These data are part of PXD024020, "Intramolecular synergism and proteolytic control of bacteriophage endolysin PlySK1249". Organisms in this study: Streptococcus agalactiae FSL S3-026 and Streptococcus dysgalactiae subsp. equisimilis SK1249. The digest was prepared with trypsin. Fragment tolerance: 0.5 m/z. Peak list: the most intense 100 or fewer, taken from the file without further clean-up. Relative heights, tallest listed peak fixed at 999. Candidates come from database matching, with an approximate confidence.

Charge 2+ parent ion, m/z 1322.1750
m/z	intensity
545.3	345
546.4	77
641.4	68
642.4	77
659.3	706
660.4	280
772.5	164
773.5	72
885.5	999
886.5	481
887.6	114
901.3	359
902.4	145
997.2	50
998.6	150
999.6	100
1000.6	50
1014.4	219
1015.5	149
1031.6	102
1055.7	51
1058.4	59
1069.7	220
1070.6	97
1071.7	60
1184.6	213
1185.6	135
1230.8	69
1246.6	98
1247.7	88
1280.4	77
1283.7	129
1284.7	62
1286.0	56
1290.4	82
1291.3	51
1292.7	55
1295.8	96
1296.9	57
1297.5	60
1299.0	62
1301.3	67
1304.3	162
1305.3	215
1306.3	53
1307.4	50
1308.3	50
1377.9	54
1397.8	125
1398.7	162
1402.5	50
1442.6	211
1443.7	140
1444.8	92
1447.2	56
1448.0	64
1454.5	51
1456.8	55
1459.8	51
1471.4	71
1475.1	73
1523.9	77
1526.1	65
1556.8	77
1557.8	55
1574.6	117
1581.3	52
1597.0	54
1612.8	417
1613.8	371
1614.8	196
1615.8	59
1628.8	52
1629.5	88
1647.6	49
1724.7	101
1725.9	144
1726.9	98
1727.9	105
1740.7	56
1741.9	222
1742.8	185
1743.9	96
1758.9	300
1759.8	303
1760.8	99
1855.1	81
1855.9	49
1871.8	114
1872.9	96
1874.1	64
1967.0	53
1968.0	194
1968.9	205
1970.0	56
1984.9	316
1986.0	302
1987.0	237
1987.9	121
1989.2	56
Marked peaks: {"545.3": "y5", "659.3": "y6", "772.5": "y7", "885.5": "y8", "998.6": "y9", "1069.7": "y10", "1184.6": "y11", "1283.7": "y12", "1397.8": "y13", "1612.8": "y15", "1725.9": "y16", "1987.0": "y18", "1031.6": "b9", "1246.6": "b11", "1459.8": "b13", "1574.6": "b14", "1758.9": "b16", "1871.8": "b17", "1984.9": "b18", "641.4": "y6-H2O", "901.3": "b8-NH3", "1014.4": "b9-NH3", "1442.6": "b13-NH3", "1556.8": "b14-H2O", "1628.8": "b15-NH3", "1967.0": "b18-H2O", "1968.0": "b18-NH3", "546.4": "y5 13C", "660.4": "y6 13C", "773.5": "y7 13C", "886.5": "y8 13C", "902.4": "b8-NH3 13C", "999.6": "y9 13C", "1015.5": "b9-NH3 13C", "1070.6": "y10 13C", "1185.6": "y11 13C", "1247.7": "b11 13C", "1284.7": "y12 13C", "1443.7": "b13-NH3 13C", "1613.8": "y15 13C", "1726.9": "y16 13C", "1759.8": "b16 13C", "1968.9": "b18-NH3 13C", "1986.0": "b18 13C", "1987.9": "y18 13C"}
Proposed peptide: QADDVQNFISQNVDAILINPVDSK (99%)
Modified residues: none
Calculated mass: 2642.3188 Da
Intensity explained: 68%
Backbone bonds with an ion: 12 of 23
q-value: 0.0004
Neutral mass: 2642.335 Da
Residues whose order the peaks leave open: Q1-Q6, N7-F8, S10-Q11, P20-K24